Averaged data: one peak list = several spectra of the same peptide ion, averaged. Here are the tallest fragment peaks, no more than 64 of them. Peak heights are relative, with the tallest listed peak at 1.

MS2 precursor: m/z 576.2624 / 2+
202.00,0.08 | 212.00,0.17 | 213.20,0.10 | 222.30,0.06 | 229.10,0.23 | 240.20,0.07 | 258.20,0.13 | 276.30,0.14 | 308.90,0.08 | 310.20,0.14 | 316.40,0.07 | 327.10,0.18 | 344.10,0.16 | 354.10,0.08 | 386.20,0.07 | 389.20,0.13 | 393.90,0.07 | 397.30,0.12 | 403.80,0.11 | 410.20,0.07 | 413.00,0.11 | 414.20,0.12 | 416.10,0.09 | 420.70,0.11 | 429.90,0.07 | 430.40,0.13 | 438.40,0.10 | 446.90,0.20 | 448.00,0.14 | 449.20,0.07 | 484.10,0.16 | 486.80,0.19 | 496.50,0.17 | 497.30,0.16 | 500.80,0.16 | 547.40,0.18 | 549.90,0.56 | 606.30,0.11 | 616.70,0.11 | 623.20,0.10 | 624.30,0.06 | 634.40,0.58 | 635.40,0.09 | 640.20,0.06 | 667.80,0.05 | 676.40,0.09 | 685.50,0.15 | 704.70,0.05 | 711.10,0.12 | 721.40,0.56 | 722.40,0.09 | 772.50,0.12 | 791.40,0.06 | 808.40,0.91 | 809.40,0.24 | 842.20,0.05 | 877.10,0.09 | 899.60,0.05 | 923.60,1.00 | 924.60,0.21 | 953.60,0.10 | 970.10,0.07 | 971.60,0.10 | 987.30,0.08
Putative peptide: NNDSSSASIEK 0.99
PTMs: none
Chemical formula: C44H74N14O22
Calculated mass: 1150.5102 Da
Backbone bonds with an ion: 8 of 10
Source protein: 2-(3-amino-3-carboxypropyl)histidine synthase subunit 2 (dph2, Q10206)
Protein positions: 428-438
Matched peaks:
y2 276.30
y3 389.20
y5 547.40
y6 634.40
y7 721.40
y8 808.40
y9 923.60
b2 229.10
b3 344.10
b7 676.40
y2-18 258.20
y8-17 791.40
b2-17 212.00
b3-17 327.10
b4-17 414.20
b10-18 987.30
y6 13C 635.40
y7 13C 722.40
y8 13C 809.40
y9 13C 924.60

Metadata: Source species: Schizosaccharomyces pombe. MS2 fragmentation method: CID. Fragment tolerance: 0.5 m/z.